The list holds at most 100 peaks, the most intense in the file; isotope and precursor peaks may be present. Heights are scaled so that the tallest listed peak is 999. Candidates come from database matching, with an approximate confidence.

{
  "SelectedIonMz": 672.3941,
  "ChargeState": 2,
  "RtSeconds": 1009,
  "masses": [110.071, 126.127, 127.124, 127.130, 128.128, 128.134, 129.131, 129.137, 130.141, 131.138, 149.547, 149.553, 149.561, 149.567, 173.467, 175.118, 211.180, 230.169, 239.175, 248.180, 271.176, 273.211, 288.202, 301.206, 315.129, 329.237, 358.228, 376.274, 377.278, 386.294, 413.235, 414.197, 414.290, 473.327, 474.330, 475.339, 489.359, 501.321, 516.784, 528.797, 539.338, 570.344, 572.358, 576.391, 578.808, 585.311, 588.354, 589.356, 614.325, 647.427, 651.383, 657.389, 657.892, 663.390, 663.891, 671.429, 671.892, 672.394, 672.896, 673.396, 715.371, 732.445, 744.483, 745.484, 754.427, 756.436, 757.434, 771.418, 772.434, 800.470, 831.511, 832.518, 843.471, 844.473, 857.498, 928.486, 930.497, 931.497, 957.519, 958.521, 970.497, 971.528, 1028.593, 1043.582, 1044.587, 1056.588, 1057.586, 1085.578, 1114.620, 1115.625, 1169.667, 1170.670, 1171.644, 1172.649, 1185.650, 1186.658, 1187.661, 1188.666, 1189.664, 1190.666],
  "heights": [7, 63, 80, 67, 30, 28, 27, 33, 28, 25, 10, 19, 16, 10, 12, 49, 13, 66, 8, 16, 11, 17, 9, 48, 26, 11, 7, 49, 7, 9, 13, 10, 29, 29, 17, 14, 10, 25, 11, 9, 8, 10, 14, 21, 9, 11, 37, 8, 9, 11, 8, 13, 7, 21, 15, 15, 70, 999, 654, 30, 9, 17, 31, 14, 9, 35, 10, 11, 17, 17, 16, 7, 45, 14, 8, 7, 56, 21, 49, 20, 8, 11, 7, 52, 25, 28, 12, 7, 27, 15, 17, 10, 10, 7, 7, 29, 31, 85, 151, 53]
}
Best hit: [TMT6plex]-ALSSPSANVLR
Estimated confidence: 0.99
Formula: C55[13C]4H103N16[15N]O18
Explained intensity: 74%
Backbone bonds with an ion: 9 of 10
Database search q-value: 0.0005
Source protein: P-type Na(+) transporter (CTHT_0030720, G0S451)
Protein's organism: Chaetomium thermophilum
Precursor neutral mass: 1342.774 Da
Fragment ions: p²⁺ 672.394; p²⁺+i 672.896; tag reporter 127.124; tag reporter 127.130; cleaved tag 230.169; tag reporter 126.127; y9 930.497; y10 1043.582; b8 957.519; y1 175.118; b1 301.206; b7 843.471; b4 588.354; y7 756.436; tag reporter 129.137; p²⁺+2i 673.396; tag reporter 128.128; b2 414.290; a3 473.327; b9 1056.588; tag reporter 128.134; tag reporter 130.141; tag reporter 129.131; y10+i 1044.587; tag reporter 131.138; b3 501.321; y9+i 931.497; p-H2O²⁺ 663.390; b8+i 958.521; b6 772.434; b10 1169.667; a1 273.211; a3+i 474.330; p-H2O²⁺+i 663.891; b7+i 844.473; y8-H2O²⁺ 413.235; b9+i 1057.586; y2-NH3 271.176; b10+i 1170.670; b4-H2O 570.344; y7+i 757.434; y2 288.202; b6-H2O 754.427; a2 386.294; b4+i 589.356; a9 1028.593

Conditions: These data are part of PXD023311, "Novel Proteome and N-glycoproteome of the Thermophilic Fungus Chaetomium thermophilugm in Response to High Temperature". Source organism: Thermochaetoides thermophila. Sample details: strain: CGMCC 3.17990; material: mycelium; medium: CCM medium; time: 3 days growth; temperature: 30, 50 and 55 °C mixed in one TMT set; fraction: 5. Protein digestion was performed with trypsin. Mass spectrometer Q Exactive Plus, fragmentation HCD.